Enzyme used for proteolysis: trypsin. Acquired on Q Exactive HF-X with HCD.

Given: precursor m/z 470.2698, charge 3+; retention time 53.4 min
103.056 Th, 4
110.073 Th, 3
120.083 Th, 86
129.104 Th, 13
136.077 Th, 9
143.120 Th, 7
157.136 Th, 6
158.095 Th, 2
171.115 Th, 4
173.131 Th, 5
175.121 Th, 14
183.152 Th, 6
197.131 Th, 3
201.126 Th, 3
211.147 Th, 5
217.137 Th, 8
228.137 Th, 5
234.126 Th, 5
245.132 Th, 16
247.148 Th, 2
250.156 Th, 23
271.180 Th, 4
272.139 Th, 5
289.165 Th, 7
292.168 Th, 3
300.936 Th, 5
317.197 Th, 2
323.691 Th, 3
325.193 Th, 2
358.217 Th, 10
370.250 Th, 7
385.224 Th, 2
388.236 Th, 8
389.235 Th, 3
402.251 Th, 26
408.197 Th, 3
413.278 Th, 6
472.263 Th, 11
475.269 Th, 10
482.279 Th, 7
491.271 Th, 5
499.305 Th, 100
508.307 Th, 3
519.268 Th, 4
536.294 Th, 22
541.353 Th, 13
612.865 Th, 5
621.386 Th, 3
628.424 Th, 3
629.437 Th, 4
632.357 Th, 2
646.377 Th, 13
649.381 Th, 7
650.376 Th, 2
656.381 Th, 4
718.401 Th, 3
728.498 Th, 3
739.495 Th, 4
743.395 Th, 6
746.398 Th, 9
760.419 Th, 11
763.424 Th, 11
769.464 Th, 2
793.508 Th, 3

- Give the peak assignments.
  * 175.121 = y1 +R
* 289.165 = y2 +N
* 402.251 = y3 +L
* 499.305 = y4 +P
* 250.156 = y4++
* 646.377 = y5 +F
* 323.691 = y5++
* 760.419 = y6 +N
* 292.168 = b2 +KY
* 536.294 = b4 +PF
* 649.381 = b5 +I
* 325.193 = b5++
* 763.424 = b6 +N
* 158.095 = y1-NH3
* 272.139 = y2-NH3
* 385.224 = y3-NH3
* 482.279 = y4-NH3
* 743.395 = y6-NH3
* 519.268 = b4-NH3
* 632.357 = b5-NH3
* 746.398 = b6-NH3
* 621.386 = a5
* 183.152 = internal PL-CO
* 211.147 = internal PL
* 217.137 = internal PF-CO
* 228.137 = internal IN
* 245.132 = internal PF
* 358.217 = internal PFI
* 408.197 = internal YPF
* 472.263 = internal PFIN
* 120.083 = Imm-F
* 136.077 = Imm-Y

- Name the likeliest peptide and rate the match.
  KYPFINFPLNR [near certain]